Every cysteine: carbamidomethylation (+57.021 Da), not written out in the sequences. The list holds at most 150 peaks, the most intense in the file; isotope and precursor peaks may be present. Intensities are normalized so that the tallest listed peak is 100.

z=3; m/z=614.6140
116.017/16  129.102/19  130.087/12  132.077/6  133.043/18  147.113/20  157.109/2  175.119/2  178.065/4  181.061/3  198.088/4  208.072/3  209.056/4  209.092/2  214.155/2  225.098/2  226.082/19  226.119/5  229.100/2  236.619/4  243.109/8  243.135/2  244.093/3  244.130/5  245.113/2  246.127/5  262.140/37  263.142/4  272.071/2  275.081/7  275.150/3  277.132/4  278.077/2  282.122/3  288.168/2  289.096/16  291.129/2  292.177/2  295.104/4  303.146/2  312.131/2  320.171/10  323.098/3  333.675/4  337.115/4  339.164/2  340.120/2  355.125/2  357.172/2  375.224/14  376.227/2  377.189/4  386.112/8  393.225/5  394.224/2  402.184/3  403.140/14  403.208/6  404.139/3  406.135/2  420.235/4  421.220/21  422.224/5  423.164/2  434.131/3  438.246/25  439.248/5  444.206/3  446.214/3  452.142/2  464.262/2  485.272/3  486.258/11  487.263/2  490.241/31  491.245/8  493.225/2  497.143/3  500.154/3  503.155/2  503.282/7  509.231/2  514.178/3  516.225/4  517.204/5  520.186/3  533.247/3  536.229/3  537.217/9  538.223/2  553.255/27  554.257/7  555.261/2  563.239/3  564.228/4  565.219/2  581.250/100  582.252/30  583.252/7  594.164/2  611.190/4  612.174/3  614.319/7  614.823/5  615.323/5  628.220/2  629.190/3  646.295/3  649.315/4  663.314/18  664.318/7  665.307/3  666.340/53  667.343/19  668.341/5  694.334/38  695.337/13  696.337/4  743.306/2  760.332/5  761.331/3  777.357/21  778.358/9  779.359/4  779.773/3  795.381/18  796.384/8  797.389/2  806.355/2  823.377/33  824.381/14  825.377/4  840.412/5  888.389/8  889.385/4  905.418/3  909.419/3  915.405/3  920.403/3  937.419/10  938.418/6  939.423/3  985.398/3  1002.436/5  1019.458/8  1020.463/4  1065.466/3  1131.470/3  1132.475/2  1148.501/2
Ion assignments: 129.10 [y_1-H2O]; 130.09 [y_1-NH3]; 133.04 [imm C(cam)]; 147.11 [y_1]; 226.08 [EN-H2O internal]; 243.11 [NQ internal]; 243.14 [IE internal]; 244.09 [EN internal]; 244.13 [y_2-H2O]; 245.11 [y_2-NH3]; 262.14 [y_2]; 263.14 [y_2 13C]; 275.08 [NC internal]; 282.12 [b_4-H2O²⁺]; 289.10 [CQ internal]; 291.13 [b_4²⁺]; 292.18 [a_2]; 303.15 [b_2-NH3]; 320.17 [b_2]; 375.22 [y_3]; 376.23 [y_3 13C]; 393.23 [a_3]; 402.18 [CQI internal]; 403.14 [QNC internal]; 403.21 [b_3-H2O]; 421.22 [b_3]; 422.22 [b_3 13C]; 444.21 [y_7-H2O²⁺]; 485.27 [y_4-H2O]; 486.26 [y_4-NH3]; 487.26 [y_4-NH3 13C]; 503.28 [y_4]; 516.23 [NCQI internal]; 517.20 [CIEN internal]; 533.25 [b_8²⁺]; 553.26 [a_4]; 554.26 [a_4 13C]; 555.26 [a_4 13C2]; 563.24 [b_4-H2O]; 564.23 [b_4-NH3]; 581.25 [b_4]; 582.25 [b_4 13C]; 583.25 [b_4 13C2]; 663.31 [y_5]; 664.32 [y_5 13C]; 666.34 [a_5]; 667.34 [a_5 13C]; 668.34 [a_5 13C2]; 694.33 [b_5]; 695.34 [b_5 13C]; 696.34 [b_5 13C2]; 760.33 [y_6-NH3]; 761.33 [y_6-NH3 13C]; 777.36 [y_6]; 778.36 [y_6 13C]; 779.36 [y_6 13C2]; 795.38 [a_6]; 796.38 [a_6 13C]; 797.39 [a_6 13C2]; 806.36 [b_6-NH3]; 823.38 [b_6]; 824.38 [b_6 13C]; 825.38 [b_6 13C2]; 888.39 [y_7-NH3]; 889.39 [y_7-NH3 13C]; 905.42 [y_7]; 909.42 [a_7]; 937.42 [b_7]; 938.42 [b_7 13C]; 939.42 [b_7 13C2]; 1002.44 [y_8-NH3]; 1019.46 [y_8]; 1020.46 [y_8 13C]; 1131.47 [y_9-NH3]; 1132.48 [y_9-NH3 13C]; 1148.50 [y_9]
Top candidate: RYTCIENQNCQIDK
Match confidence: 99%
Mods: only the fixed ones
Formula: C74H120N24O27S2
Error: +0.3 ppm
Share of listed intensity explained: 73%
Neutral mass: 1840.820 Da

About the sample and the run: Recorded for this sample: run type: standard. Note that fragmentation was by HCD. Origin: chemical peptide synthesis.